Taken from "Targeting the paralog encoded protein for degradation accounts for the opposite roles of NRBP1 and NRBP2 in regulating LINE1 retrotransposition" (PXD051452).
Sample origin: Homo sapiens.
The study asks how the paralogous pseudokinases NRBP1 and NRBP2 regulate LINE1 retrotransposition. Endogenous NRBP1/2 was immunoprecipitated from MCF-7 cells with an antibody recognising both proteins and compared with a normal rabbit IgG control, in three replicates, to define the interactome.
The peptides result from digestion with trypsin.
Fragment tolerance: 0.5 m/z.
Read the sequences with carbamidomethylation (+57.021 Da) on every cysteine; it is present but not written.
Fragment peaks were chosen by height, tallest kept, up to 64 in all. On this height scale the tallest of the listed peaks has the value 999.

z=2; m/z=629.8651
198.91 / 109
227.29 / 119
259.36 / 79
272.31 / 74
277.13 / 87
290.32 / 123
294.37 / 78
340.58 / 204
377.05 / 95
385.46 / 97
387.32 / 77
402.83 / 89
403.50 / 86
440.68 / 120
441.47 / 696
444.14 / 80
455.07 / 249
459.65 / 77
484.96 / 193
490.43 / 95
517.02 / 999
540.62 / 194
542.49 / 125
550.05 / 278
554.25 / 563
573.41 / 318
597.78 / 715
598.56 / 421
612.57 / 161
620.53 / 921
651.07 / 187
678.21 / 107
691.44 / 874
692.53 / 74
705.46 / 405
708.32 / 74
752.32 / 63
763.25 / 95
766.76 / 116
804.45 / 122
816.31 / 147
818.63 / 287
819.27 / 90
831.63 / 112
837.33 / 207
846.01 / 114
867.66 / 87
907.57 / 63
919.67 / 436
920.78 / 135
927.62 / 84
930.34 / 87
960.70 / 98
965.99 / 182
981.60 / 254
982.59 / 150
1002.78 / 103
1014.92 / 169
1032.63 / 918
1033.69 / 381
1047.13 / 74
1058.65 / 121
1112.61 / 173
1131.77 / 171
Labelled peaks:
- 227.29: b2
- 277.13: y2-NH3
- 294.37: y2
- 340.58: b3
- 402.83: y6(2+)
- 441.47: y3
- 517.02: y8(2+)
- 554.25: y4
- 573.41: y9(2+)
- 620.53: p-H2O(2+)
- 691.44: y5
- 692.53: y5+i
- 705.46: b6
- 804.45: y6
- 818.63: b7
- 919.67: y7
- 920.78: y7+i
- 1032.63: y8
- 1033.69: y8+i
- 1112.61: b9
Top candidate: ILLDIHIFM(ox)K, probability 0.99
Modifications: oxidation on M9
Theoretical neutral mass: 1257.7155 Da
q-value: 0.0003
Source protein: Cytoskeleton-associated protein 5 (CKAP5, Q14008)
Residues: 1732-1741
Organism: Homo sapiens
Order not fixed by the main ion series: none